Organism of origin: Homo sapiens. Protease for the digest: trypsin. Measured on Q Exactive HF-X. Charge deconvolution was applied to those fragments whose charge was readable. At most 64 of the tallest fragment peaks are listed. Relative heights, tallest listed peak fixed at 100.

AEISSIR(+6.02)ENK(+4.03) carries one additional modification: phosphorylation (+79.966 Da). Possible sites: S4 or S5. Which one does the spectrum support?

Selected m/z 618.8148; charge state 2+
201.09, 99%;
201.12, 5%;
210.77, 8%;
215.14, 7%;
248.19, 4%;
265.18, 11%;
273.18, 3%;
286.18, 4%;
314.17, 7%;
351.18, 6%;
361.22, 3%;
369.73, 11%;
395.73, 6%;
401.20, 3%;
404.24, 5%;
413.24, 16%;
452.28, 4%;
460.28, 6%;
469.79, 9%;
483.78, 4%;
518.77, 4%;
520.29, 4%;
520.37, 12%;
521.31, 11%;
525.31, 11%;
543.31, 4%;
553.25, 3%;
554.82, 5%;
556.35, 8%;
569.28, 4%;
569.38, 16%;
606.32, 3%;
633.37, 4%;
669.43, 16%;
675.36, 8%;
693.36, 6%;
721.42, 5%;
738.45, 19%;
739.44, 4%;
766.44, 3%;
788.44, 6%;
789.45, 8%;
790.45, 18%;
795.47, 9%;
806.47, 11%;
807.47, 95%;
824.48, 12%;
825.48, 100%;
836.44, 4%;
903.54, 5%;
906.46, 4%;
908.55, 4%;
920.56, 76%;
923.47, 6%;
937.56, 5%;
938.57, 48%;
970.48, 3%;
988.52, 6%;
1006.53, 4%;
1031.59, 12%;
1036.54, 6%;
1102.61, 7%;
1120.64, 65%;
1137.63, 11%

The residue carrying it is S5: AEISS(+79.97)IR(+6.02)ENK(+4.03). The observation of b4 at 401.20 and y6 at 836.44 is consistent with S5 and inconsistent with S4.

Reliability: very strong
Assignments: 201.09 -> b2 | 265.18 -> y2 | 286.18 -> a3 | 314.17 -> b3 | 369.73 -> y6-98(2+) | 401.20 -> b4 | 413.24 -> y7-98(2+) | 469.79 -> y8-98(2+) | 518.77 -> y8(2+) | 556.35 -> y4 | 669.43 -> y5 | 738.45 -> y6-98 | 825.48 -> y7-98 | 836.44 -> y6 | 923.47 -> y7 | 938.57 -> y8-98 | 988.52 -> b9-98 | 1036.54 -> y8